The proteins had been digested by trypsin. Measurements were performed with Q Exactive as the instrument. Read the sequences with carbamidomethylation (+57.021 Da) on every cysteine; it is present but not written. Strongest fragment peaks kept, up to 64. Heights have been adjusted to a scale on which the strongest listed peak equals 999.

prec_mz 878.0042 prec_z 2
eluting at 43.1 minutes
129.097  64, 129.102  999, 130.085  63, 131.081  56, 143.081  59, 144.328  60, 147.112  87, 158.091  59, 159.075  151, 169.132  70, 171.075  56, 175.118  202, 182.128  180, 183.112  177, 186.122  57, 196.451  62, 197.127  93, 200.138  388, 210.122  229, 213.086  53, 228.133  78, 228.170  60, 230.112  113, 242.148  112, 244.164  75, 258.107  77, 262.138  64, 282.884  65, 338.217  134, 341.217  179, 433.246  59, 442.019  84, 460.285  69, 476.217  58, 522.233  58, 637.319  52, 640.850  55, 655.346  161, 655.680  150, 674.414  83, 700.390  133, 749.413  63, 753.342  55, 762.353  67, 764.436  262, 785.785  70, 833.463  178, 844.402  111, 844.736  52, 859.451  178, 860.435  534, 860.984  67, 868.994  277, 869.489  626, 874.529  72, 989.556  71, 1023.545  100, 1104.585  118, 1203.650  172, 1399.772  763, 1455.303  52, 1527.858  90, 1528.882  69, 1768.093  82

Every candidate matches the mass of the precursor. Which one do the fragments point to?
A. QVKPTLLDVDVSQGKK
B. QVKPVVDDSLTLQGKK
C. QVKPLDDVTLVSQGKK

QVKPVVDDSLTLQGKK, labeled B. Matched ions (b and y): 7 for A, 12 for B and 7 for C.

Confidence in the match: secure, 99%
Assignments:
129.10 y1-H2O
1399.77 y13
869.49 precursor-NH3^2
200.14 a2
868.99 precursor-H2O^2
764.44 y14^2
210.12 b2-H2O
1203.65 y11
338.22 b3-H2O
700.39 y13^2
1104.59 y10
242.15 LQ internal
197.13 PV internal
1527.86 y14
147.11 y1
674.41 y6
228.13 b2
874.53 y8
989.56 y9
169.13 PV-CO internal
460.29 y4
749.41 b7-NH3
130.09 y1-NH3
228.17 VK internal
186.12 GK internal